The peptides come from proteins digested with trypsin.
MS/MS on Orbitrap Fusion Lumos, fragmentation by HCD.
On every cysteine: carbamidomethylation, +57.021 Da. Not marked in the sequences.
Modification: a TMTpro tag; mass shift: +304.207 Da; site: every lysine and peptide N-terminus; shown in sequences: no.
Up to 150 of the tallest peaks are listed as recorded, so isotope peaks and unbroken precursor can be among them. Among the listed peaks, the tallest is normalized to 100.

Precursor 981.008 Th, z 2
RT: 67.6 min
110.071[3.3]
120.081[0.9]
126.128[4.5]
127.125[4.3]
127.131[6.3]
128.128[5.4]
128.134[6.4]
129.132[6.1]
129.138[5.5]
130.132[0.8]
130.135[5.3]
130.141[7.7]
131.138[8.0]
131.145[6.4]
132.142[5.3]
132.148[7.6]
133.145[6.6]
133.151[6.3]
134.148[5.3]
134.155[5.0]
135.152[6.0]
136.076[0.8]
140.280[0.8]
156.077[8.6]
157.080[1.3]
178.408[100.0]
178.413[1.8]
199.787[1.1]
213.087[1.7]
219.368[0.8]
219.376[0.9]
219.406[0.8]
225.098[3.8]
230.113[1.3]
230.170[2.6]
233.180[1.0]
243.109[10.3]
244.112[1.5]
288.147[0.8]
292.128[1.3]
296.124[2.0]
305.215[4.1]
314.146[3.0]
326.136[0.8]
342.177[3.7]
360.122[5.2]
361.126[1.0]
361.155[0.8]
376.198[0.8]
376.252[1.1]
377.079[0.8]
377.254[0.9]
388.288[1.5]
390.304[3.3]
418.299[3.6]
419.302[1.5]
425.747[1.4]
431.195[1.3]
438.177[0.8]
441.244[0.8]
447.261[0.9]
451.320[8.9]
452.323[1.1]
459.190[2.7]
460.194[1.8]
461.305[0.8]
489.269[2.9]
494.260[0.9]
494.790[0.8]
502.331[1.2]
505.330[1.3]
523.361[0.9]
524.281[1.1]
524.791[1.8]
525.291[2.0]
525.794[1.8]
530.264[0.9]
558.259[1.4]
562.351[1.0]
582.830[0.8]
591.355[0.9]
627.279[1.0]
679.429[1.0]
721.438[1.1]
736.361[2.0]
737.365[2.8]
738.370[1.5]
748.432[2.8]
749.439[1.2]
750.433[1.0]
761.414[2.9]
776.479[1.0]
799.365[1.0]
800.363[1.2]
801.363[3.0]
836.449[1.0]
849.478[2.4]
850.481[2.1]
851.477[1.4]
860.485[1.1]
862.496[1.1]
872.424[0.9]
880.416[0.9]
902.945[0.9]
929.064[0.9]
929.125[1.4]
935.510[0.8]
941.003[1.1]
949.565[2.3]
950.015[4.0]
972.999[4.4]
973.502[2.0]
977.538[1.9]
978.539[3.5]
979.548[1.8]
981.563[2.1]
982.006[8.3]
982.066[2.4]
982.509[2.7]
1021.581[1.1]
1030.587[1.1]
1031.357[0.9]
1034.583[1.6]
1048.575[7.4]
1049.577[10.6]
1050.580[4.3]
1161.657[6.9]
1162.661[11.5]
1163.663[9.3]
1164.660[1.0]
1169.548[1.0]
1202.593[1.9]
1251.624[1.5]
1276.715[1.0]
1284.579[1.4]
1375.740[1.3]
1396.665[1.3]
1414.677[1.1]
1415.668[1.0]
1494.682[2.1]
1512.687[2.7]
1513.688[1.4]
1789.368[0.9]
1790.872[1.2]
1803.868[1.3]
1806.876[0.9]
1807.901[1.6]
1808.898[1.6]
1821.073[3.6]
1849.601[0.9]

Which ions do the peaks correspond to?
imm(H): 110.071
reporter ion: 126.128
reporter ion: 127.125
reporter ion: 127.131
reporter ion: 128.128
reporter ion: 128.134
reporter ion: 129.132
reporter ion: 129.138
reporter ion: 130.132
reporter ion: 130.135
reporter ion: 130.141
reporter ion: 131.138
reporter ion: 131.145
reporter ion: 132.142
reporter ion: 132.148
reporter ion: 133.145
reporter ion: 133.151
reporter ion: 134.148
reporter ion: 134.155
reporter ion: 135.152
y1: 156.077
y1 M+1: 157.080
y2-H2O: 225.098
y2: 243.109
y2 M+1: 244.112
cleaved tag: 305.215
y3: 342.177
internal PDM[+15.9949]: 360.122
internal PDM[+15.9949] M+1: 361.126
a1: 390.304
b1: 418.299
b1 M+1: 419.302
y4: 441.244
internal PDM[+15.9949]V: 459.190
b2: 505.330
y5-CH4SO: 524.281
internal PDM[+15.9949]VV: 558.259
b3: 562.351
y7-CH4SO: 736.361
b4: 748.432
b4 M+1: 749.439
y7: 800.363
b5: 849.478
b5 M+1: 850.481
b5 M+2: 851.477
b6: 977.538
b7: 1048.575
b8: 1161.657

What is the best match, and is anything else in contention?
ISGWTQALPDM[+15.9949]VVSH [very strong, 98%]